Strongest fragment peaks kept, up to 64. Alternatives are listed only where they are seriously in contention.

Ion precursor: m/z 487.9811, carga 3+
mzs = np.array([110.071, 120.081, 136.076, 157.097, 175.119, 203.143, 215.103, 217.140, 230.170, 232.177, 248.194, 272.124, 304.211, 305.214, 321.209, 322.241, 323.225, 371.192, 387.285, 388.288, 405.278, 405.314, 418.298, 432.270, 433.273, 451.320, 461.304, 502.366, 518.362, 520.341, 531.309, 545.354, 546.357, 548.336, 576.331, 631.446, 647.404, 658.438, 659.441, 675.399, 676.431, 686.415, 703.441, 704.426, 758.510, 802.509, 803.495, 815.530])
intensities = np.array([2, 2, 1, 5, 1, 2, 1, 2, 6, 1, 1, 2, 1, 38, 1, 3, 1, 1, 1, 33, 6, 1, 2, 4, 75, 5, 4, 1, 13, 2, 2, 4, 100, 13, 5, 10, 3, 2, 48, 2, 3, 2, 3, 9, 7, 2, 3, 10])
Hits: {"[TMTpro]-QLIVGVN[Ammonia-loss]K[TMTpro]": "75%", "something else": "25%"}
Observed mass: 1460.921 Da
What each peak is:
- 157.10: VG internal
- 305.21: whole tag
- 405.28: a(1)
- 433.27: b(1)
- 451.32: y(1)
- 518.36: a(2)
- 531.31: y(2)-NH3
- 546.36: b(2)
- 548.34: y(2)
- 631.45: a(3)
- 647.40: y(3)
- 659.44: b(3)
- 686.42: y(4)-H2O
- 704.43: y(4)
- 758.51: b(4)
- 803.50: y(5)
- 815.53: b(5)

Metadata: The sample was taken from Mus musculus. Sample details: material: chondrocytes; extract: total protein (unenriched); fraction: 06. Digestion protease: trypsin. Which instrument? Orbitrap Fusion Lumos.